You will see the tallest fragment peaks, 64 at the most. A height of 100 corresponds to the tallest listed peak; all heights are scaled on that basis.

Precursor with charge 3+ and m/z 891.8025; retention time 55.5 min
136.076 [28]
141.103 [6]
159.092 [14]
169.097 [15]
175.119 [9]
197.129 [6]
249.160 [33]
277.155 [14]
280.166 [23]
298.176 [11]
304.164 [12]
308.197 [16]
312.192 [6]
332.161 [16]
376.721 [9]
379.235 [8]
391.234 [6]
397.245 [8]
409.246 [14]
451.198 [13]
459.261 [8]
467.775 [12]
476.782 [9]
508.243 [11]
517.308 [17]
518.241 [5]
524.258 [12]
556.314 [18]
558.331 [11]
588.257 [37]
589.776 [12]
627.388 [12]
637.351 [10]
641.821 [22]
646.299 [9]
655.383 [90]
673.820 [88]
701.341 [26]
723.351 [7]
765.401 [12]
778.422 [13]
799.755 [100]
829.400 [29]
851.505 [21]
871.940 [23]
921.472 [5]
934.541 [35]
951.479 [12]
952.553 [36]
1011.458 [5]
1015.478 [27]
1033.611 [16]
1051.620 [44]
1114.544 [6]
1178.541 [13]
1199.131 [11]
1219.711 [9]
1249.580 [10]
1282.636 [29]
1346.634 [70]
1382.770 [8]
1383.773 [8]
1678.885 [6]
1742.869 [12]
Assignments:
mz,ion
175.119,y1
304.164,y2
451.198,y3
588.257,y4
701.341,y5
829.400,y6
1015.478,y7
508.243,y7^2+
1178.541,y8
589.776,y8^2+
1249.580,y9
1346.634,y10
673.820,y10^2+
723.351,y11^2+
1742.869,y14
871.940,y14^2+
921.472,y15^2+
1199.131,y20^2+
799.755,y20^3+
277.155,b2
524.258,y4-64
765.401,y6-64
951.479,y7-64
1114.544,y8-64
1282.636,y10-64
641.821,y10-64^2+
249.160,a2
141.103,internal PA-28
169.097,internal PA
197.129,internal VP
280.166,internal PVT-18
298.176,internal PVT
308.197,internal IPP
312.192,internal PLT
332.161,internal PAY
397.245,internal VPVT
409.246,internal PPLT
459.261,internal PLTF
518.241,internal PAYW
556.314,internal PPLTF
558.331,internal PLTFV
646.299,internal PAYWQ
655.383,internal PPLTFV
136.076,imm Y
159.092,imm W
Proposed peptide: YIPPLTFVPVTVPAYWQIHM(ox)ER
Confidence: 0.99
Elemental formula: C129H189N29O31S
Calculated monoisotopic mass: 2672.3825 Da
Bond coverage: 14 of 21
Source protein: Napsin-A (NAPSA, O96009)
Protein's organism: Homo sapiens

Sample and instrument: Source organism: Homo sapiens. Fragmentation method: HCD.